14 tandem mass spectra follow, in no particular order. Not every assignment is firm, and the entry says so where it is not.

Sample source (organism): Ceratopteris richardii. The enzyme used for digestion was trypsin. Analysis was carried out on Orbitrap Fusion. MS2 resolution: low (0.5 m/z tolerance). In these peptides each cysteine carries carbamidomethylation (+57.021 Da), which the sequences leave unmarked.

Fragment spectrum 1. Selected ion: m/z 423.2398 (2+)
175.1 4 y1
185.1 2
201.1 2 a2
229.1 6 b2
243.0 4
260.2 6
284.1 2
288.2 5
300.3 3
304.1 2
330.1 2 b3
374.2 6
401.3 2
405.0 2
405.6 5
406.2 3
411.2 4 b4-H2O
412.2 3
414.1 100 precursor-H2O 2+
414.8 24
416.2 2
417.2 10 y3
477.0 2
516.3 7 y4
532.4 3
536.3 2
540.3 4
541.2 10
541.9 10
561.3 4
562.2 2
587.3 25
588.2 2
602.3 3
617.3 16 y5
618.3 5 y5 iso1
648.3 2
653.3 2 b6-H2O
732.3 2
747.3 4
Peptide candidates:
- LDTVLER 95%
Monoisotopic mass: 844.4654 Da
Taxon: Ceratopteris richardii
Stretches of unproven order: L1-D2, L5-E6

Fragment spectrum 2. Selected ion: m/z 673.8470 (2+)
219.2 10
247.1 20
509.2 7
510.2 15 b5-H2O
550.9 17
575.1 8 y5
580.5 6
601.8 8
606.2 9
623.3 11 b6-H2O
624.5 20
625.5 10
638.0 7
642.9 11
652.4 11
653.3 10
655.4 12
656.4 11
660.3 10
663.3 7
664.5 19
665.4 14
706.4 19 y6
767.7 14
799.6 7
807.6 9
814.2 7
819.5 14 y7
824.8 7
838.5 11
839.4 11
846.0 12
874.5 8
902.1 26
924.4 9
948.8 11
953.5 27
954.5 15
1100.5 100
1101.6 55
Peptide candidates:
- EGLDLIMEAIDK 90%
Monoisotopic mass: 1345.6799 Da
Taxon: Ceratopteris richardii
Stretches of unproven order: E1-L5, E8-K12

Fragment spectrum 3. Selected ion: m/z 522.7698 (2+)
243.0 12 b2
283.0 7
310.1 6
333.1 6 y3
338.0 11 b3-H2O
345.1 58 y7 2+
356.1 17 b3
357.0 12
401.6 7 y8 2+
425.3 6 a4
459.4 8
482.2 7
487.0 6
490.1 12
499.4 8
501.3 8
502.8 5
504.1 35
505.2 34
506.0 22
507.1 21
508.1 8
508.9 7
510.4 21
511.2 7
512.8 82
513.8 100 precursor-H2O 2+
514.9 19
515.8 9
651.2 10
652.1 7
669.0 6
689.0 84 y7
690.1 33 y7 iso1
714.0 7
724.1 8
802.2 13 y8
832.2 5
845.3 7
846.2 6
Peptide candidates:
- ELLPDGSSAR 40%

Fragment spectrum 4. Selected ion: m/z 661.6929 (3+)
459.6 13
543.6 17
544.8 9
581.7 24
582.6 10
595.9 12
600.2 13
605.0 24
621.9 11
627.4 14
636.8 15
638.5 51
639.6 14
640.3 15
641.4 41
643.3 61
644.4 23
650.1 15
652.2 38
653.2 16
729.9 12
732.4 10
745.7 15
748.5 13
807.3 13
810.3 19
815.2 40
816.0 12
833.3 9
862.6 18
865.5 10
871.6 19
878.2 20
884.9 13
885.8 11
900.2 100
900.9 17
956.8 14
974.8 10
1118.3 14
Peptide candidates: unknown

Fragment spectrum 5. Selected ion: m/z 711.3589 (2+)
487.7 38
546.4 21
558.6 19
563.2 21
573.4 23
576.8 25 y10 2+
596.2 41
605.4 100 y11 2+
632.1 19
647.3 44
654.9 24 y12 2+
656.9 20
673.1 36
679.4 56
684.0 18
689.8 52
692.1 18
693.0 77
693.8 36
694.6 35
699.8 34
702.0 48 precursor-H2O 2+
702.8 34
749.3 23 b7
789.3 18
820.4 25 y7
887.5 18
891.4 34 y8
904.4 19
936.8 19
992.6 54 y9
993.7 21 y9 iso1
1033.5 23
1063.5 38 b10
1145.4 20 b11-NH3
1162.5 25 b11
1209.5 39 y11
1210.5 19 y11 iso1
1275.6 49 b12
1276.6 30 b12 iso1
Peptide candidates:
- LVGCTAM[Oxidation]GEQVIK 99%
Monoisotopic mass: 1420.7054 Da
Taxon: Ceratopteris richardii
Stretches of unproven order: G8-Q10

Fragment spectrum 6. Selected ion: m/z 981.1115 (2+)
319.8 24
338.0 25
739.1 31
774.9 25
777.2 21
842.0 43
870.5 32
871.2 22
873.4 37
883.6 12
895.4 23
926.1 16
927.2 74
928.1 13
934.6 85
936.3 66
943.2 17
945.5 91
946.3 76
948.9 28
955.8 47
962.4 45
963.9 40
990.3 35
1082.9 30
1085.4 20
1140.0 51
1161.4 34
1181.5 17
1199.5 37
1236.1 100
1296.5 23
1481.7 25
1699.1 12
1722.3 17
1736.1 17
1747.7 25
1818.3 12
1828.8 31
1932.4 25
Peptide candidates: no confident match

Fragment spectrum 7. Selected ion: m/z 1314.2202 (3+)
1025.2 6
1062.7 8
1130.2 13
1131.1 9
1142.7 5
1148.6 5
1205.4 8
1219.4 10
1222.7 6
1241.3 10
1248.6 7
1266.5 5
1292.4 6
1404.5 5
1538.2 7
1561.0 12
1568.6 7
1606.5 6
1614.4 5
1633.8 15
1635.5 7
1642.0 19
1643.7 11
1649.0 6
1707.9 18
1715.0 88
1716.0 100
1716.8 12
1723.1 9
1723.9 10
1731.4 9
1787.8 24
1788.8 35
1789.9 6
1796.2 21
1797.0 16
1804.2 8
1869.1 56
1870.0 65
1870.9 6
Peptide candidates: no reliable match

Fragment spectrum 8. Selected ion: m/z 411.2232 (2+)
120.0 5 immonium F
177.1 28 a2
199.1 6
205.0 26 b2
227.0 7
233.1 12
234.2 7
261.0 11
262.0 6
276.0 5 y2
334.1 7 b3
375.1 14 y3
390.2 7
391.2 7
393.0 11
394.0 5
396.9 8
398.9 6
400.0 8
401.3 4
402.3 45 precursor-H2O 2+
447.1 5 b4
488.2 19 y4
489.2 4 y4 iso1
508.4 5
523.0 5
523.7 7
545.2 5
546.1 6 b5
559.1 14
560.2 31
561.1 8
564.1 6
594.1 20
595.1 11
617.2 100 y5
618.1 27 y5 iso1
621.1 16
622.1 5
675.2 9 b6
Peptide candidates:
- GFELVEK 80%

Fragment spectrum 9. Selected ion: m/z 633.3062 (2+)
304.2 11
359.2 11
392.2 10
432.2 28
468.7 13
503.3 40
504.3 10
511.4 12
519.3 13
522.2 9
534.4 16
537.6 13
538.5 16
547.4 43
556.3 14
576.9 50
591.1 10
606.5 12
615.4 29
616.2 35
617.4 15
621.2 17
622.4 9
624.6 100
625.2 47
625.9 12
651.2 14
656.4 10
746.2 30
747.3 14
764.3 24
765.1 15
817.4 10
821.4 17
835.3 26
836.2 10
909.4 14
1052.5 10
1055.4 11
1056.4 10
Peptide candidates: no reliable match

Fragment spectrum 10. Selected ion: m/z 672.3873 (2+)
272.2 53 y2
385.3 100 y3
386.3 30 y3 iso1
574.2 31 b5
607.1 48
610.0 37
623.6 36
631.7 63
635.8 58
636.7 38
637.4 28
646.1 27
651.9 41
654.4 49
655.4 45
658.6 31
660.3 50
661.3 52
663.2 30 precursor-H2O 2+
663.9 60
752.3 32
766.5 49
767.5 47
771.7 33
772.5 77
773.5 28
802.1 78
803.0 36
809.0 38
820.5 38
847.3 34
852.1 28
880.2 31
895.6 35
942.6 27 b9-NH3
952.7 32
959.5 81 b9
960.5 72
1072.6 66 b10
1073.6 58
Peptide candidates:
- LAEFLTNVALPR 25%

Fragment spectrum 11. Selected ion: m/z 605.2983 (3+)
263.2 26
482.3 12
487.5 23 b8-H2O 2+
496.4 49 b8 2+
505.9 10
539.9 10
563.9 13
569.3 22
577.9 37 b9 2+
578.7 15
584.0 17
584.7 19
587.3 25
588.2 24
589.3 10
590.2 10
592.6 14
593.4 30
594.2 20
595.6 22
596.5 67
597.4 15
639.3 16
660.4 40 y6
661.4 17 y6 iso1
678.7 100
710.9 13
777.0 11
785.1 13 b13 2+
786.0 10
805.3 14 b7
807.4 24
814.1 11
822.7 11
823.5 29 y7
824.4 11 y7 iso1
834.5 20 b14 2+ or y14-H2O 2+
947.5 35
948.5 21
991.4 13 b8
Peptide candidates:
- KNENFGDWYSEVVVK 80%

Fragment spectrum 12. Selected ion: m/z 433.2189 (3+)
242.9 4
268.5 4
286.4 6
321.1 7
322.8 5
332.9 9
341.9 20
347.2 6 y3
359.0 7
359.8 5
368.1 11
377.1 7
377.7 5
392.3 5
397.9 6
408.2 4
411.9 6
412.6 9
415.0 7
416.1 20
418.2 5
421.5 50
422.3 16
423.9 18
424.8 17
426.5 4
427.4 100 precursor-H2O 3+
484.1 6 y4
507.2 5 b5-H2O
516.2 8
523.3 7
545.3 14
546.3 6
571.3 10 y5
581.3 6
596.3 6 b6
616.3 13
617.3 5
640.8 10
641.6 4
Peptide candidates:
- TRPGLAMSHDGR 35%

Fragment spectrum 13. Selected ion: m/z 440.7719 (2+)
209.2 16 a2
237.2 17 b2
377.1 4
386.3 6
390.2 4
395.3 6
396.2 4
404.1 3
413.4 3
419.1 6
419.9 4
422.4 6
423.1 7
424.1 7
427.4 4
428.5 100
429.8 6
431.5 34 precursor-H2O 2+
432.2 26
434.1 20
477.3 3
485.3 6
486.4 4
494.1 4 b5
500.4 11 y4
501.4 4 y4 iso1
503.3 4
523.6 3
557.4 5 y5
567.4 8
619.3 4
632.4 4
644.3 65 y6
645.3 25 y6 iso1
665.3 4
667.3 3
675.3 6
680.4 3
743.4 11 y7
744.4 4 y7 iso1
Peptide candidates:
- HVSGLVLR 90%
Monoisotopic mass: 879.5290 Da
Taxon: Ceratopteris richardii
Stretches of unproven order: V6-R8

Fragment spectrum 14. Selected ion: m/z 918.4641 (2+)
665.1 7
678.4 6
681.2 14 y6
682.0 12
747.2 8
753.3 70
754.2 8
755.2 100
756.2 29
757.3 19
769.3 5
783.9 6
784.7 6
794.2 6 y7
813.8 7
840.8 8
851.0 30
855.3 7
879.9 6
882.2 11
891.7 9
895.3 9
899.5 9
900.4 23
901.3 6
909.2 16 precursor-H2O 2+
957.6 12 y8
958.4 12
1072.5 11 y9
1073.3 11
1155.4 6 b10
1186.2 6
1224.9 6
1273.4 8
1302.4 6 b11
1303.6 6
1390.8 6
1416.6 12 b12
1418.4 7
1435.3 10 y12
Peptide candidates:
- STLVYSLDYLFNSTGR 80%